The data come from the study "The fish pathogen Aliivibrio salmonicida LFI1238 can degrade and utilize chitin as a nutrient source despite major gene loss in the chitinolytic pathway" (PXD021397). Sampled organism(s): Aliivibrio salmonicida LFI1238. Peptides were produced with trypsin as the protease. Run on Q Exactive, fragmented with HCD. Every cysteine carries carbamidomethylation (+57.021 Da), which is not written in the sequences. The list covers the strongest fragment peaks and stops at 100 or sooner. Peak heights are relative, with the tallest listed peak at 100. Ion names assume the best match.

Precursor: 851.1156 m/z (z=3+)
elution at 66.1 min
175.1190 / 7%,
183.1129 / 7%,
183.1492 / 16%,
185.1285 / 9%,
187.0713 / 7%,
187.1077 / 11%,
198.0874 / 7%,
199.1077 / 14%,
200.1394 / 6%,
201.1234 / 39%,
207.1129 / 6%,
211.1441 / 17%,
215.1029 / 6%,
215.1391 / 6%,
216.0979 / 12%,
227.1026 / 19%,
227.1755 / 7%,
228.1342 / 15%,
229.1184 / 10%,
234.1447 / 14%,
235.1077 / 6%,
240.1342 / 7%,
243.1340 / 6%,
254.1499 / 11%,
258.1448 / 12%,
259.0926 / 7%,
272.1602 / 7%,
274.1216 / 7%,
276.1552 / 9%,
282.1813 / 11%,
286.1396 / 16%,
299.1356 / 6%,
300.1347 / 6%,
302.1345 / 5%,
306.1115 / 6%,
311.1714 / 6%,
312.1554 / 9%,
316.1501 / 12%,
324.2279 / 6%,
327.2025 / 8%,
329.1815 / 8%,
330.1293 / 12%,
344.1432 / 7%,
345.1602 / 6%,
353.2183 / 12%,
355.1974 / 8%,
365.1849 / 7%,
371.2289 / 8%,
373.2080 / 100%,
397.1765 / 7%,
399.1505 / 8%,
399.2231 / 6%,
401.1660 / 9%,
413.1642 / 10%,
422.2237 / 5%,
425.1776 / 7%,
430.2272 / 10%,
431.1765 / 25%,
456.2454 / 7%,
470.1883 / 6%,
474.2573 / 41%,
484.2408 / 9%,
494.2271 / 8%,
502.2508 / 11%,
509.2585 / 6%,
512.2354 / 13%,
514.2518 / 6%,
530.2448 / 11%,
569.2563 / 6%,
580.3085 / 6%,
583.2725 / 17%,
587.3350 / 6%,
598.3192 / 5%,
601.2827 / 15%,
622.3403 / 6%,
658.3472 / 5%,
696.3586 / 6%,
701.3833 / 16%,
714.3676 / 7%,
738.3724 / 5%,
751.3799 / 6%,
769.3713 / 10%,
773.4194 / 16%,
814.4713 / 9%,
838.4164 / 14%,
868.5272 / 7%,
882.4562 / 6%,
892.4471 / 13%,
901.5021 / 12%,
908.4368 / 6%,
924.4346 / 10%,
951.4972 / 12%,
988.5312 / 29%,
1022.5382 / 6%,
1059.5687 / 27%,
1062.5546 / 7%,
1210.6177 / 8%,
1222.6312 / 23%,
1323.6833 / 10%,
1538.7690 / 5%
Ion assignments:
276.1552 → y2
373.2080 → y3
187.1077 → y3^2
474.2573 → y4
587.3350 → y5
701.3833 → y6
814.4713 → y7
901.5021 → y8
988.5312 → y9
1059.5687 → y10
1222.6312 → y11
1323.6833 → y12
1538.7690 → y14
201.1234 → b2
316.1501 → b3
431.1765 → b4
530.2448 → b5
601.2827 → b6
714.3676 → b7
258.1448 → y2-H2O
355.1974 → y3-H2O
456.2454 → y4-H2O
229.1184 → y4-NH3^2
399.2231 → y7-NH3^2
183.1129 → b2-H2O
413.1642 → b4-H2O
512.2354 → b5-H2O
583.2725 → b6-H2O
696.3586 → b7-H2O
882.4562 → b9-H2O
502.2508 → a5
185.1285 → int AL
198.0874 → int NT-H2O
199.1077 → int TP
200.1394 → int IN-CO
207.1129 → int YA-CO
215.1029 → int DV
215.1391 → int LT
216.0979 → int NT
227.1026 → int PE
228.1342 → int IN
235.1077 → int YA
254.1499 → int ALS-H2O
272.1602 → int ALS
286.1396 → int DVA
311.1714 → int INT-H2O
327.2025 → int VIN
329.1815 → int INT
330.1293 → int DDV
344.1432 → int LDD
371.2289 → int VALS
401.1660 → int DDVA
430.2272 → int INTT
Leading candidate: SLDDVALSVINTTYASSLNLTPEK
Confidence: highly likely, 90%
Mods: none; Formula: C111H183N27O41; Precursor error: +7.2 ppm; Backbone bonds with an ion: 18 of 23; Protein match: Lipoprotein (metQ, B6EHZ4); Residues: 190-213; Measured neutral mass: 2550.325 Da; Stretches of unproven order: S1-L2, S8-I10, N11-T12, E23-K24